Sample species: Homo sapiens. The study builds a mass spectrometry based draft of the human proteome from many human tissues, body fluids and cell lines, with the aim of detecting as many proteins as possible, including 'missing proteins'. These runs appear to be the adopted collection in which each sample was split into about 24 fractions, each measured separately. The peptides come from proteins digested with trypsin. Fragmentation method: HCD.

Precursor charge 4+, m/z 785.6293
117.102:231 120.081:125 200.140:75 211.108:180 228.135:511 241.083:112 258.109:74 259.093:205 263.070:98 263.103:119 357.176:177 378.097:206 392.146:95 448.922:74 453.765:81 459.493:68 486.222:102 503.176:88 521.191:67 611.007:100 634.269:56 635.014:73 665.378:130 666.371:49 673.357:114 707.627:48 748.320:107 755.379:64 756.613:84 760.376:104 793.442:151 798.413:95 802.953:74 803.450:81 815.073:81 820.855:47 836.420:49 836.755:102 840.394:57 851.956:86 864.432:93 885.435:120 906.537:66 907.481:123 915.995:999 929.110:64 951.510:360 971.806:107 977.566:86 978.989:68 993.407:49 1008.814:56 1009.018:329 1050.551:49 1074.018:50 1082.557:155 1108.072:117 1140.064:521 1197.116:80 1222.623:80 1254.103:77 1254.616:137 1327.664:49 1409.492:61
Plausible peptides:
  VQEEFDIDM(+15.99)DAPETERAAVAIQSQFRK	near certain
Chemical formula: C134H211N37O48S; Intensity explained: 75%; Cleavages seen: 15 of 26; Protein match: Calmodulin regulator protein PCP4 (PCP4, P48539); Species: Homo sapiens; Stretches of unproven order: V1-Q2, P12-E13, T14-V19, S23-K27
Peak assignments: 120.08 is imm(F), 200.14 is a2, 211.11 is b2-NH3, 228.14 is b2, 241.08 is int. EE-H2O, 258.11 is int. QE, 259.09 is int. EE, 263.07 is int. DM(+15.99), 263.10 is int. FD, 357.18 is b3, 378.10 is int. DM(+15.99)D, 392.15 is int. EFD, 453.77 is y7^2+, 486.22 is b4, 521.19 is int. EEFD, 611.01 is y16^3+, 665.38 is y5, 748.32 is b6, 760.38 is y20^3+, 793.44 is y6, 802.95 is y14^2+, 803.45 is y14^2+ isotope, 836.42 is y22^3+, 836.76 is y22^3+ isotope, 885.44 is y23^3+, 906.54 is y7, 907.48 is y16-NH3^2+, 916.00 is y16^2+, 951.51 is y17^2+, 977.57 is y8, 1009.02 is y18^2+, 1050.55 is y19-CH4SO^2+, 1074.02 is y19-NH3^2+, 1082.56 is y19^2+, 1108.07 is y20-CH4SO^2+, 1140.06 is y20^2+, 1254.10 is y22^2+, 1327.66 is y23^2+